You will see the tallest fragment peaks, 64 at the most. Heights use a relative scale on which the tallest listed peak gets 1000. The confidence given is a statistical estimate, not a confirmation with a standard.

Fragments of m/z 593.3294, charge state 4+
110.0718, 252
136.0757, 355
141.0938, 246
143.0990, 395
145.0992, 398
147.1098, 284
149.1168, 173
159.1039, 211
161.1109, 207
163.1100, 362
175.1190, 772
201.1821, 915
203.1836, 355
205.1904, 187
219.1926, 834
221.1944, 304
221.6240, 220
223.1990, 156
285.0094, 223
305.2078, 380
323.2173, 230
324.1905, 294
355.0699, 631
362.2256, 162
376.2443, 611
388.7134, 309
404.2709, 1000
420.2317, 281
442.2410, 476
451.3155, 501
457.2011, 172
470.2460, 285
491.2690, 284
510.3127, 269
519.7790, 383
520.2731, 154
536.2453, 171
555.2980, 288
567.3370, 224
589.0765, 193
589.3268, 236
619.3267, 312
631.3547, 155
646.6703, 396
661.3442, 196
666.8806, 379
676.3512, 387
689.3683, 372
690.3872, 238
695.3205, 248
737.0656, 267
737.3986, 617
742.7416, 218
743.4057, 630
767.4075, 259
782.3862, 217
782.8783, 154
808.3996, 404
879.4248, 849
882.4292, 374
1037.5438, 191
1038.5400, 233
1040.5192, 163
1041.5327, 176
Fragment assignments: [(451.3155, "y1 +K[iTRAQ8plex]"), (404.2709, "y4++ +SIR"), (510.3127, "y6++ +PD"), (567.3370, "y7++ +N"), (631.3547, "y8++ +Q"), (666.8806, "y9++ +A"), (376.2443, "b1 +[iTRAQ8plex]-A"), (324.1905, "b3++ +RD"), (388.7134, "b4++ +E"), (470.2460, "b5++ +Y"), (1038.5400, "b6 +V"), (519.7790, "b6++"), (555.2980, "b7++ +A"), (619.3267, "b8++ +Q"), (676.3512, "b9++ +N"), (782.3862, "b11++ +PD"), (589.0765, "precursor-NH3++++"), (136.0757, "Y immonium"), (589.3268, "precursor-NH3++++ M+1")]
Best match: [iTRAQ8plex]-ARDEYVAQNPDSIRK[iTRAQ8plex] (0.99)
Modifications: an iTRAQ 8-plex tag on the N-terminus and an iTRAQ 8-plex tag on K15
Formula: C88[13C]14H168N30[15N]2O32
Theoretical neutral mass: 2369.2913 Da
Matched intensity: 30%
Protein match: Lectin, mannose-binding, 1 (C7M84_019072, A0A423SFQ4)
Location: 280-294
Species: Penaeus vannamei
Precursor neutral mass: 2369.288 Da
Stretches of unproven order: R2-D3, P10-D11, S12-R14

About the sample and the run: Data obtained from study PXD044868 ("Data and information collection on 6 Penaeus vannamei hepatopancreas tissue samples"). Species of origin: Penaeus vannamei. Shrimp (Penaeus vannamei) were injected with dsRNA against interferon regulatory factor (PvIRF) or control EGFP dsRNA, then infected with white spot syndrome virus 12 h later. Hepatopancreas was collected 12 h after infection, pooled into three subgroups per group, and profiled by iTRAQ quantitative proteomics. The enzyme used for digestion was trypsin. Which instrument? Q Exactive HF.